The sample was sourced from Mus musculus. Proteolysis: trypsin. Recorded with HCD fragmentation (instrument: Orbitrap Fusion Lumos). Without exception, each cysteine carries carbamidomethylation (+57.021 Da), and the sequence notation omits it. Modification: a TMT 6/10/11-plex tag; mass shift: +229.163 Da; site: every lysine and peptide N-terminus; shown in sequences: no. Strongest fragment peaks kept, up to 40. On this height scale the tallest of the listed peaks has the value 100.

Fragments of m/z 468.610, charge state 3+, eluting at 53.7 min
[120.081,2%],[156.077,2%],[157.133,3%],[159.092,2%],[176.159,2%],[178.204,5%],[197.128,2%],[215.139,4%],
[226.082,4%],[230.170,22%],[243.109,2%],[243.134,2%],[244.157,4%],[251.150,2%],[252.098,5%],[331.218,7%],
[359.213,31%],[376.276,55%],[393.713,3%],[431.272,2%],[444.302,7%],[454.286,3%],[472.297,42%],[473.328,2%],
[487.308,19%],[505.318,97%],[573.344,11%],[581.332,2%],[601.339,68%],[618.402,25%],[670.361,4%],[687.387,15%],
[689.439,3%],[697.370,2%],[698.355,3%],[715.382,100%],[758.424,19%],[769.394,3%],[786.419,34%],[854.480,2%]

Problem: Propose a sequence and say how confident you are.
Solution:
- ELENALEK	high, 99%

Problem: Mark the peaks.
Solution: 215.139: internal LE-CO; 230.170: tag ion; 243.134: internal LE; 244.157: y2-H2O^2; 331.218: a1; 359.213: b1; 376.276: y1; 444.302: a2; 454.286: b2-H2O; 472.297: b2; 487.308: y2-H2O; 505.318: y2; 573.344: a3; 601.339: b3; 618.402: y3; 687.387: a4; 689.439: y4; 697.370: b4-H2O; 698.355: b4-NH3; 715.382: b4; 758.424: a5; 769.394: b5-NH3; 786.419: b5

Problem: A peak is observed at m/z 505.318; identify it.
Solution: m/z 505.318 represents y2, namely the last 2 residues (EK), charge 1+.

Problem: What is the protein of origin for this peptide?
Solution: Porphobilinogen deaminase (Hmbs, P22907), residues 80 to 87.